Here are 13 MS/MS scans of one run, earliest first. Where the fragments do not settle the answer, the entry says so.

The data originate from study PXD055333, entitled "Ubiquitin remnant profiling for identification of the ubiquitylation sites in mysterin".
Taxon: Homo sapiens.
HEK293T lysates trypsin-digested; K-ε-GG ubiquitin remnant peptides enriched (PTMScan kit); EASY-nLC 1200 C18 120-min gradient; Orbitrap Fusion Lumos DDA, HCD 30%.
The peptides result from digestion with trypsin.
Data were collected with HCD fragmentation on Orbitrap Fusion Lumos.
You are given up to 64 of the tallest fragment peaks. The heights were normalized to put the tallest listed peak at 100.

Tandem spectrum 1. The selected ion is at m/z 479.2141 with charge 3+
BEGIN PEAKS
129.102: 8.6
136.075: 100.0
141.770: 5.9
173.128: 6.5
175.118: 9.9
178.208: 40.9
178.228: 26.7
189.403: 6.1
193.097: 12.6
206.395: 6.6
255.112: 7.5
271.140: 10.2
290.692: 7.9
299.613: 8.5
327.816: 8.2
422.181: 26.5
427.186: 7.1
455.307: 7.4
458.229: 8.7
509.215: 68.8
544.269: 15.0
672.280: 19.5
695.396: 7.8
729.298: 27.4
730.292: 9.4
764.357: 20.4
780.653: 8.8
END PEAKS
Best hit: SK[+114.0429]DVYGYSSC[+57.0215]R
Match probability: 99%
Next best: nothing close
Peak annotations: y1 +R 175.118; y3 +SC[+57.0215] 422.181; y4 +S 509.215; y4++ 255.112; y5 +Y 672.280; y6 +G 729.298; b4 544.269; b6 +YG 764.357; b3-H2O 427.186; imm Y 136.075

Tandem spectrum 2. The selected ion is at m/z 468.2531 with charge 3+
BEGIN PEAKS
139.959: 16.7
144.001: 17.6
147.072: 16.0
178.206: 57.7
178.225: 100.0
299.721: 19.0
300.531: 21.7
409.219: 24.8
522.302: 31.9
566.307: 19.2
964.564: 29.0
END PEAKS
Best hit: VDSHSK[+114.0429]ILYAR
Match probability: 90%
Next best: nothing close
Peak annotations: y3 +YAR 409.219; y4 +L 522.302; y7 +SK[+114.0429]I 964.564

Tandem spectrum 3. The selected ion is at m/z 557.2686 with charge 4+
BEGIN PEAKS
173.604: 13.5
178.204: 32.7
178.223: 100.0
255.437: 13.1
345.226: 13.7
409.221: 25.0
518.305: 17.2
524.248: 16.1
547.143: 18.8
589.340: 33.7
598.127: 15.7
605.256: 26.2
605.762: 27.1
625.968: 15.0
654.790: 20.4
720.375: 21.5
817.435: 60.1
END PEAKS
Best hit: YDPHTGHWTNVTPMATK[+114.0429]R
Match probability: 90%
Next best: nothing close
Peak annotations: y3 +TK[+114.0429]R 518.305; y4 +A 589.340; y5 +M 720.375; y6 +P 817.435; y6++ 409.221; b10++ 605.256; b11++ +V 654.790; b10++ iso1 605.762

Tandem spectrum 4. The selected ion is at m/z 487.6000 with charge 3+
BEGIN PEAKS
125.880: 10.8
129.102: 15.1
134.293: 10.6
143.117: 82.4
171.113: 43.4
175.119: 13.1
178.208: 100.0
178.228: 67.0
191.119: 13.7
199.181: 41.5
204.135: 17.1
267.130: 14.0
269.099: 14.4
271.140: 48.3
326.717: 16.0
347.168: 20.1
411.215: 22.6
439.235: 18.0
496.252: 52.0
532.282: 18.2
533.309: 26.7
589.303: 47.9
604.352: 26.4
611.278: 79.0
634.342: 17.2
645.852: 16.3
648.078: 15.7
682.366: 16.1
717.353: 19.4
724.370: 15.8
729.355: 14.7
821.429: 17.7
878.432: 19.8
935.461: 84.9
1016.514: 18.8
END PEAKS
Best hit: AVLK[+114.0429]GGPLDGTYR
Match probability: 99%
Next best: nothing close
Peak annotations: y1 +R 175.119; y3 +TY 439.235; y4 +G 496.252; y5 +D 611.278; y6 +L 724.370; y7 +P 821.429; y7++ 411.215; y8 +G 878.432; y9 +G 935.461; y10++ +K[+114.0429] 589.303; y11++ +L 645.852; b2 +AV 171.113; a2 143.117

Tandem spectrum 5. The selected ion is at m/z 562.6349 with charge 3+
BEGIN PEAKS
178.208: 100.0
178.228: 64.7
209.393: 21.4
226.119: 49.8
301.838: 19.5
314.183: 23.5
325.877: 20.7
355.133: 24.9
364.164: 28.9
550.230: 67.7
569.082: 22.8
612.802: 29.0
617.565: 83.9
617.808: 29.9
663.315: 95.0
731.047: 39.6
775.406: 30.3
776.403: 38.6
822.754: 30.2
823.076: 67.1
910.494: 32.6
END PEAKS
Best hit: DK[+114.0429]PLKDVIIADC[+57.0215]GK
Match probability: 45%
Next best: DKPLK[+114.0429]DVIIADC[+57.0215]GK, probability 45%
Too few site-determining ions to place the modification firmly.
Peak annotations under the best match: y3 +C[+57.0215]GK 364.164; y5 +AD 550.230; y6 +I 663.315; y7 +I 776.403; b7 910.494

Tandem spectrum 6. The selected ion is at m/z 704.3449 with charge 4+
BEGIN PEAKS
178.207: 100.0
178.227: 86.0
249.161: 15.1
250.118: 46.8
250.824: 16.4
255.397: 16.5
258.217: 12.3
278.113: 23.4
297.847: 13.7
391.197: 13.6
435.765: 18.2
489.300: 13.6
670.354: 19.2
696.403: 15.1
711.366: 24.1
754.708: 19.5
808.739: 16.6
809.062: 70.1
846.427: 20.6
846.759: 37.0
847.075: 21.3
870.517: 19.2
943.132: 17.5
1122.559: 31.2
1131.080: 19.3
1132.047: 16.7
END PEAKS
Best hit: NYIYEDAYDKLSPENEPDLKK[+114.0429]R
Match probability: 35%
Next best: NYIYEDAYDKLSPENEPDLK[+114.0429]KR, probability 25%; none of these, probability 40%
Too few site-determining ions to place the modification firmly.
Peak annotations under the best match: y6 870.517; y6++ 435.765; y10++ 670.354; y17+++ 711.366; y19+++ +YE 808.739; y20+++ +I 846.427; b2 +NY 278.113; b3 +I 391.197; y18-NH3++ 1122.559; a2 250.118; int. PDLKK[+114.0429] 696.403; y20+++ iso1 846.759

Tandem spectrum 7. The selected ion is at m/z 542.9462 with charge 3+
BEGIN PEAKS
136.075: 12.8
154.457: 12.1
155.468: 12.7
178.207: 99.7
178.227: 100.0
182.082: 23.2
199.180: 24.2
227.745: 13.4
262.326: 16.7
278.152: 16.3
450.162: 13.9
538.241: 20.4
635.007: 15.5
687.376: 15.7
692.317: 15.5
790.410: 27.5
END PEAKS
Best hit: LLQESYK[+114.0429]LMEMK
Match probability: 60%
Next best: none of these, probability 40%
Peak annotations: y2 +MK 278.152; y4 +ME 538.241; y10-NH3++ 692.317; a2 199.180; imm Y 136.075

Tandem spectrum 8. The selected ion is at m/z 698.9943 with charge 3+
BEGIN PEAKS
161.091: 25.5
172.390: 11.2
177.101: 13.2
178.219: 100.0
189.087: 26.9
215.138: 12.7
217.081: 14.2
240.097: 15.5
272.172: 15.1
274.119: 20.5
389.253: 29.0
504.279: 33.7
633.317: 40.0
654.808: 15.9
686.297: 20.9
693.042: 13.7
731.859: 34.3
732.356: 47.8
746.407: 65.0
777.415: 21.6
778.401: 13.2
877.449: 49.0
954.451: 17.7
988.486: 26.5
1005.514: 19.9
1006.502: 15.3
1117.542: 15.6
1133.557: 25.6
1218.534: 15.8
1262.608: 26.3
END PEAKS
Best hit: TSEESWIEQQMLEDK[+114.0429]K
Match probability: 98%
Next best: nothing close
Peak annotations: y2 +K[+114.0429]K 389.253; y3 +D 504.279; y4 +E 633.317; y5 +L 746.407; y6 +M 877.449; y7 +Q 1005.514; y8 +Q 1133.557; y9 +E 1262.608; b2 +TS 189.087; b10 1218.534; y7-NH3 988.486; a2 161.091; int. SE 217.081; int. SW 274.119

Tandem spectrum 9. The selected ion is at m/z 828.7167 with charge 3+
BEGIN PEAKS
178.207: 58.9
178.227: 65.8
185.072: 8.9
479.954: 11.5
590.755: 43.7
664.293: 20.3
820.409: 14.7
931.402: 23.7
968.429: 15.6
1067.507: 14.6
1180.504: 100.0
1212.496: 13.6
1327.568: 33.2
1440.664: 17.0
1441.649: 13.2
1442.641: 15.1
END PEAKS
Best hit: TSGNVEDDLIIFPDDC[+57.0215]EFK[+114.0429]R
Match probability: 90%
Next best: nothing close
Peak annotations: y6 968.429; y8 +PD 1180.504; y8++ 590.755; y9 +F 1327.568; y9++ 664.293; y10 +I 1440.664; b9 931.402

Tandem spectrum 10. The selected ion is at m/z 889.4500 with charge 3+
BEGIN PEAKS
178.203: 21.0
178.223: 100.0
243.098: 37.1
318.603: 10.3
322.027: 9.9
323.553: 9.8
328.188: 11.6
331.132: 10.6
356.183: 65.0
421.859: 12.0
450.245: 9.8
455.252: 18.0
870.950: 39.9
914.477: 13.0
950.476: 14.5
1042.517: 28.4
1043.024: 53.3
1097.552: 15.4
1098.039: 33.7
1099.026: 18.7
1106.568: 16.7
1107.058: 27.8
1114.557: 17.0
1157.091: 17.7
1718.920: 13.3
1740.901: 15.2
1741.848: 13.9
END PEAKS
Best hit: [+42.0106]-AELVQGQSAPVGMK[+114.0429]AEGFVDALHR
Match probability: 90%
Next best: nothing close
Peak annotations: y8 914.477; y10 +AE 1114.557; y15 1740.901; y15++ 870.950; y19++ 1042.517; y20++ +Q 1106.568; b2 +[+42.0106]-AE 243.098; b3 +L 356.183; b4 +V 455.252; y10-NH3 1097.552; y20-NH3++ 1098.039; a3 328.188; y19++ iso1 1043.024

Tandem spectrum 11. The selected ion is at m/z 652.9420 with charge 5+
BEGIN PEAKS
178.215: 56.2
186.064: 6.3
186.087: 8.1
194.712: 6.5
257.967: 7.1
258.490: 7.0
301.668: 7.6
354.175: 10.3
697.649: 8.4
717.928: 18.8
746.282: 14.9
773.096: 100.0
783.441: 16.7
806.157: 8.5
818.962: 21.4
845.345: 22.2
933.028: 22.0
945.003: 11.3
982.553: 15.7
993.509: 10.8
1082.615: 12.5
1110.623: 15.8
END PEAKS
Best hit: NAIDDGC[+57.0215]VVPGAGAVEVAMAEALIKHK[+114.0429]PSVK
Match probability: 40%
Next best: NAIDDGC[+57.0215]VVPGAGAVEVAMAEALIK[+114.0429]HKPSVK, probability 30%; NAIDDGC[+57.0215]VVPGAGAVEVAMAEALIKHKPSVK[+114.0429], probability 15%
Too few site-determining ions to place the modification firmly.
Peak annotations under the best match: y12++ 717.928; y13++ +M 783.441; y14++ +A 818.962; y16++ +EV 933.028; y17++ +V 982.553; y21++ 1110.623; y22+++ +P 773.096; b2 +NA 186.087; b7 746.282; b8 +V 845.345; int. PGAGA 354.175

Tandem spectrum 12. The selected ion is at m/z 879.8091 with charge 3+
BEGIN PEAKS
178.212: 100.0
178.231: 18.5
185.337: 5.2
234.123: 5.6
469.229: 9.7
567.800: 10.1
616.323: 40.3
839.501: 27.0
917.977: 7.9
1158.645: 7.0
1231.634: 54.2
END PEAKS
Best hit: LK[+114.0429]AELGIPLEEVPPEEINYLTR
Match probability: 60%
Next best: none of these, probability 40%
Peak annotations: y9++ 567.800; y10 +P 1231.634; y10++ 616.323; b7 839.501; int. PLEE 469.229

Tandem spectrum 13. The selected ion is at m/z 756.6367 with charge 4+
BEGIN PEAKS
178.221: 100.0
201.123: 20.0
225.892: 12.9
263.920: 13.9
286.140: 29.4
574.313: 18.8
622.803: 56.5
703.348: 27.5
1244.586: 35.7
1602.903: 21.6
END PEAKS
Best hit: GLDISNVK[+114.0429]HVINFDLPSDIEEYVHR
Match probability: 60%
Next best: none of these, probability 40%
Peak annotations: y4 574.313; y5 +E 703.348; y10 1244.586; y10++ 622.803; b3 +GLD 286.140; int. IS 201.123